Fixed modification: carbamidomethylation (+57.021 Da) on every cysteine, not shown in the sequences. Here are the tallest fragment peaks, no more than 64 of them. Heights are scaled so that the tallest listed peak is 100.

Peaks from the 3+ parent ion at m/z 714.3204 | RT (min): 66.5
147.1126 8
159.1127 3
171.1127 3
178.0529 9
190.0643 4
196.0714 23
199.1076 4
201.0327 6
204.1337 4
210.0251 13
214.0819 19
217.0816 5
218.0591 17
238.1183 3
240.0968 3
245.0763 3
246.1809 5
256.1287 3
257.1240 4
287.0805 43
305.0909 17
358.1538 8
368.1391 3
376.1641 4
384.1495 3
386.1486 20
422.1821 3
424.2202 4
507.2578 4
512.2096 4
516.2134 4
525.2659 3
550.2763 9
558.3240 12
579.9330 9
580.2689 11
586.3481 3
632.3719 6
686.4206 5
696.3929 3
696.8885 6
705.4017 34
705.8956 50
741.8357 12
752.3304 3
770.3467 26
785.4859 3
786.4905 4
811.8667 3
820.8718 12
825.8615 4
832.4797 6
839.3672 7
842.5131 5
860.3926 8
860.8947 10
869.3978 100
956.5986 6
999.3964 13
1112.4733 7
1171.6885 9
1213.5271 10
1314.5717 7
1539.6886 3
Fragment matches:
y3+ +SCR: 422.18
y4+ +K: 550.28
y6+ +SD: 752.33
y7+ +S: 839.37
y8+ +C: 999.40
y9+ +I: 1112.47
y10+ +T: 1213.53
y11+ +T: 1314.57
y13++ +PA: 741.84
y14+ +G: 1539.69
y14++: 770.35
y15++ +T: 820.87
y16++ +P: 869.40
b2+ +GC: 218.06
b3+ +S: 305.09
b17++: 860.39
y15-H2O++: 811.87
b3-H2O+: 287.08
b4-H2O+: 386.15
a2+: 190.06
internal PT-CO: 171.11
internal PT: 199.11
internal PTG-H2O: 238.12
internal PTG: 256.13
internal KSC-H2O: 358.15
internal KSC: 376.16
internal PTGPA: 424.22
internal PTGPAT: 525.27
b17++ M+1: 860.89
Rank 1: GCSVPTGPATTICSSDKSCR
Match probability: 99%
Other possibilities: -
Mods: only the fixed ones
Formula: C83H141N27O33S3
Calculated mass: 2139.9347 Da
Cleavages seen: 14 of 19
Taxon: Homo sapiens
Observed mass: 2139.939 Da
Residues the ladder does not order: G1-C2, P8-A9, S15-D16, S18-R20

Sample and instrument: Species in the dataset: Homo sapiens and Mus musculus. Proteins were digested with trypsin. Instrument of acquisition: Q Exactive.